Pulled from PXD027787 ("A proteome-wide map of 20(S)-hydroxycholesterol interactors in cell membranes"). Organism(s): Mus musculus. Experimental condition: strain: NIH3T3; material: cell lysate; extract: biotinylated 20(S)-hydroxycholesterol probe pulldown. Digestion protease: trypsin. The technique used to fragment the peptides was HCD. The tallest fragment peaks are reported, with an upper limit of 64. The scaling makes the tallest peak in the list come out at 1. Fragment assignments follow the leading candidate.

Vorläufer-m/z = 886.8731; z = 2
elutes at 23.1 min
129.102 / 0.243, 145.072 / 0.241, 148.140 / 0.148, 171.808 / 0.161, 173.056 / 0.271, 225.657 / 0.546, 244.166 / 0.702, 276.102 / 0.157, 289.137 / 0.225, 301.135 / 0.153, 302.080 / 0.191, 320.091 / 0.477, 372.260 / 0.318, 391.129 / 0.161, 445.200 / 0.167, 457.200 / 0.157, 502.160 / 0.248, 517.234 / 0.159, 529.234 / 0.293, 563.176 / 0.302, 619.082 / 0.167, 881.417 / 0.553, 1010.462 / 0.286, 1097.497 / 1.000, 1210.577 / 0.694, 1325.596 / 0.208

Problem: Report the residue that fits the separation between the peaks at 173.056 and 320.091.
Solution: The gap equals 147.035 and corresponds to methionine (M) with oxidation, which has a residue mass of 147.035.

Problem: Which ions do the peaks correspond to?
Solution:
244.166 y_2
372.260 y_3
881.417 y_7
1010.462 y_8
1097.497 y_9
1210.577 y_10
1325.596 y_11
173.056 b_1
320.091 b_2
563.176 b_4
129.102 y_1-H2O
302.080 b_2-H2O
276.102 int. M[Oxidation]Q
391.129 int. M[Oxidation]QD

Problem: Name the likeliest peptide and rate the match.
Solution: [Carbamyl]-EM[Oxidation]QDLSEFC[Carbamidomethyl]SDKPK, good